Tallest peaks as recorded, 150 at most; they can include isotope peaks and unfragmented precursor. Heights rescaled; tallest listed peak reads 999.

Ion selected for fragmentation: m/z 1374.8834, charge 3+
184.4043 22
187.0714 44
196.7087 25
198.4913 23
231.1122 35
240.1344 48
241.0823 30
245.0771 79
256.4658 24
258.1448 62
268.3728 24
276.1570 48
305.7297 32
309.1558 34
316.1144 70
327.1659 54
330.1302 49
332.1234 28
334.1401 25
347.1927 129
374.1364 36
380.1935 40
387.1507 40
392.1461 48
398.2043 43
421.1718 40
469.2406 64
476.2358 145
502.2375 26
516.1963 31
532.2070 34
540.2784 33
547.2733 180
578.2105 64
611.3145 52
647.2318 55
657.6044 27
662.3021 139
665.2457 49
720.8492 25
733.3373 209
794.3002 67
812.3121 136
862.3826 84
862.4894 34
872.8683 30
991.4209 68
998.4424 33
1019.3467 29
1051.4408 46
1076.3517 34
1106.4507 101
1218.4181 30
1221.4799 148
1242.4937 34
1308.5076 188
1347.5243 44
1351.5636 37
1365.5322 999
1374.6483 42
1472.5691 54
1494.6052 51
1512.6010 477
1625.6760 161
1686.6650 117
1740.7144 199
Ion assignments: 276.1570 y2 +EK | 347.1927 y3 +A | 476.2358 y4 +E | 547.2733 y5 +A | 662.3021 y6 +D | 733.3373 y7 +A | 862.3826 y8 +E | 991.4209 y9 +E | 1106.4507 y10 +D | 1221.4799 y11 +D | 1308.5076 y12 +S | 1365.5322 y13 +G | 1512.6010 y14 +F | 1625.6760 y15 +L | 1740.7144 y16 +D | 187.0714 b2 +AD | 316.1144 b3 +E | 578.2105 b5 +FD | 665.2457 b6 +S | 812.3121 b7 +F | 1051.4408 b10 +PAA | 258.1448 y2-18 | 1347.5243 y13-18 | 647.2318 b6-18 | 794.3002 b7-18 | 240.1344 internal PAA | 245.0771 internal DE | 327.1659 internal PAAS | 330.1302 internal AEE | 374.1364 internal DEF-18 | 387.1507 internal EADA | 392.1461 internal DEF | 398.2043 internal PAASA | 469.2406 internal PAASAA
Peptide call: ADEFDSFPAASAAAAEEEEDDDVDLFGSDDEEADAEAEK, 0.99
Modified residues: none
Calculated mass: 4121.6305 Da
Share of listed intensity explained: 79%
Bond coverage: 21 of 38
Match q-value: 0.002
Organism: Saccharomyces cerevisiae
Observed mass: 4121.628 Da
Stretches of unproven order: A1-D2, F4-D5, P8-A10, S11-V23, E38-K39

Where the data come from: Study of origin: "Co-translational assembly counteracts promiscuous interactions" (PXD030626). Source organism: Saccharomyces cerevisiae. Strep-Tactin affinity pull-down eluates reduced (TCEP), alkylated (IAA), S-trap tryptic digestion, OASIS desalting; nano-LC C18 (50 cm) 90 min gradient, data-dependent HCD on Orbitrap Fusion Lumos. Sample conditions: material: affinity pull-down eluate. Protein cleavage by trypsin. The instrument was Orbitrap Fusion Lumos. Fragment peaks have been charge-reduced to 1+ wherever their charge could be determined.